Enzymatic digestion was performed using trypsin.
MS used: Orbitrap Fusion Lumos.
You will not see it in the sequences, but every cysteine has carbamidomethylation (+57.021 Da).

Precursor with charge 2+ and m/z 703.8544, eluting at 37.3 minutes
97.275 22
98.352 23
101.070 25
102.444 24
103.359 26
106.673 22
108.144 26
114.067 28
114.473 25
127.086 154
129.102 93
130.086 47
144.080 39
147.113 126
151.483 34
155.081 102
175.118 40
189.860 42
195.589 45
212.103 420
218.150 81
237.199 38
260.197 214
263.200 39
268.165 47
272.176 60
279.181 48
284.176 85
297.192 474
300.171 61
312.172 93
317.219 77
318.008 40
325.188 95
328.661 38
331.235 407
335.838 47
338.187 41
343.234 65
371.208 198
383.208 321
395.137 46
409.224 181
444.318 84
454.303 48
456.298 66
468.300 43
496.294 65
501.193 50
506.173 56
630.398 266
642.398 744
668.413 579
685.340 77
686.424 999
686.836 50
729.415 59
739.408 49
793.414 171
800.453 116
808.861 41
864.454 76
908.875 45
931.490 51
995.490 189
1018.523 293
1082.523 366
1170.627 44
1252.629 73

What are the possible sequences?
1) GPGLSMASM(ox)LEVAK (firm, 99%)

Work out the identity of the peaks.
127.09 a2 | 129.10 y1-H2O | 130.09 y1-NH3 | 147.11 y1 | 155.08 b2 | 212.10 b3 | 218.15 y2 | 268.17 int. PGL | 297.19 a4 | 317.22 y3 | 325.19 b4 | 729.42 y7-CH4SO | 793.41 y7 | 800.45 y8-CH4SO | 864.45 y8 | 931.49 y9-CH4SO | 995.49 y9 | 1018.52 y10-CH4SO | 1082.52 y10 | 1252.63 y12